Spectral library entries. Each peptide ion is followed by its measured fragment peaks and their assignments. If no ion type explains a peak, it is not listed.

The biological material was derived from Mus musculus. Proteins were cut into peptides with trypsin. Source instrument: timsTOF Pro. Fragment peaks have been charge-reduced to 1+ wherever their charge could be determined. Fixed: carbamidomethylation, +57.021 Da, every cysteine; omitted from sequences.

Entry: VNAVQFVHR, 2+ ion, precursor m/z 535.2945
mass:237.1311 y:53 assignment:int(VH);
mass:285.1501 y:274 assignment:b3+;
mass:312.1741 y:40 assignment:y2+;
mass:335.1739 y:38 assignment:y5-NH3++;
mass:394.2259 y:58 assignment:y3-NH3+;
mass:411.2455 y:20 assignment:y3+;
mass:485.7527 y:210 assignment:y8++;
mass:558.3076 y:345 assignment:y4+;
mass:669.3426 y:96 assignment:y5-NH3+;
mass:686.3681 y:1000 assignment:y5+;
mass:785.4423 y:37 assignment:y6+;
mass:856.4792 y:187 assignment:y7+;
mass:953.4929 y:10 assignment:y8-NH3+;
mass:970.5104 y:48 assignment:y8+
Estimated probability: 99%

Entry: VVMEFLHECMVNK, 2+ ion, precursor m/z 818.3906
mass:261.1550 y:128 assignment:y2+;
mass:459.2233 y:364 assignment:b4+;
mass:507.2253 y:185 assignment:y8-NH3++;
mass:780.3320 y:395 assignment:y6+;
mass:917.3894 y:1000 assignment:y7+;
mass:985.4723 y:162 assignment:b8+;
mass:1030.4749 y:200 assignment:y8+
Estimated probability: 99%

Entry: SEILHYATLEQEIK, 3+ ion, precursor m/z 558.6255
mass:364.2353 y:436 assignment:int(ILH);
mass:517.2968 y:479 assignment:y4+;
mass:580.2990 y:321 assignment:b5+;
mass:646.3346 y:1000 assignment:y5+;
mass:729.3949 y:284 assignment:y12++;
mass:743.3662 y:292 assignment:b6+;
mass:759.4223 y:604 assignment:y6+;
mass:814.4066 y:289 assignment:b7+;
mass:860.4751 y:956 assignment:y7+;
mass:931.5071 y:172 assignment:y8+;
mass:1094.5812 y:160 assignment:y9+;
mass:1231.6259 y:994 assignment:y10+;
mass:1568.8052 y:131 assignment:y13-H2O+
Estimated probability: 99%